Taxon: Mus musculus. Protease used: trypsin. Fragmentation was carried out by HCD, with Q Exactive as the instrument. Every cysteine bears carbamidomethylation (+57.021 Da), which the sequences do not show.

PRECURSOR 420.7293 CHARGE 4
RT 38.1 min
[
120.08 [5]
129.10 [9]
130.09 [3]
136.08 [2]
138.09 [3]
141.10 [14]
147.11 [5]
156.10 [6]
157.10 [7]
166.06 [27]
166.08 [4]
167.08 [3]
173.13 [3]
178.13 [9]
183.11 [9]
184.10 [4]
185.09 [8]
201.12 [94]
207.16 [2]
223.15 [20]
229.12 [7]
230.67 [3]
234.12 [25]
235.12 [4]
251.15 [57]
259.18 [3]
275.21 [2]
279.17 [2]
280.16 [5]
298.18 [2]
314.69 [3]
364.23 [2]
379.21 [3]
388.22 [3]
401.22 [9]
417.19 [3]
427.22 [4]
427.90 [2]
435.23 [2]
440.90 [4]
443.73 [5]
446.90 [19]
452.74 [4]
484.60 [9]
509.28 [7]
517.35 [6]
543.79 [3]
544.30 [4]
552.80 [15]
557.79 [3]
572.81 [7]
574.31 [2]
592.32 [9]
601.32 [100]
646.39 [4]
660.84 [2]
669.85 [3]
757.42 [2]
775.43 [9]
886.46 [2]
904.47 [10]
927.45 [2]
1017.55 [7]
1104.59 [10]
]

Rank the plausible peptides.
DLLHPSLEEEK(gg)KK (confidence 95%); alternatively DLLHPSLEEEKK(gg)K (confidence 5%)
The fragments leave the site open.

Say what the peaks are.
y9^2	601.32
a2	201.12
int LH	251.15
int LH-28	223.15
y10^3	446.90
y8^2	552.80
y8	1104.59
y6	904.47
y11^3	484.60
y5	775.43
y1-18	129.10
y9^3	401.22
y9-18^2	592.32
int PS	185.09
y7^2	509.28
b2	229.12
y7	1017.55
int PS-28	157.10
y3	517.35
y1	147.11
int PSL-18	280.16
y6-18^2	443.73
y4	646.39
int HP	235.12
y6^2	452.74
int PSLE	427.22
y5^2	388.22
int PS-18	167.08
y1-17	130.09
y5-18^2	379.21
y3^2	259.18
y4-18^2	314.69
y8-18^2	543.79
y10^2	669.85
y2	275.21
int PSL	298.18
int LLH	364.23
y5-18	757.42
y10-18^2	660.84
int LHPS	435.23
y6-18	886.46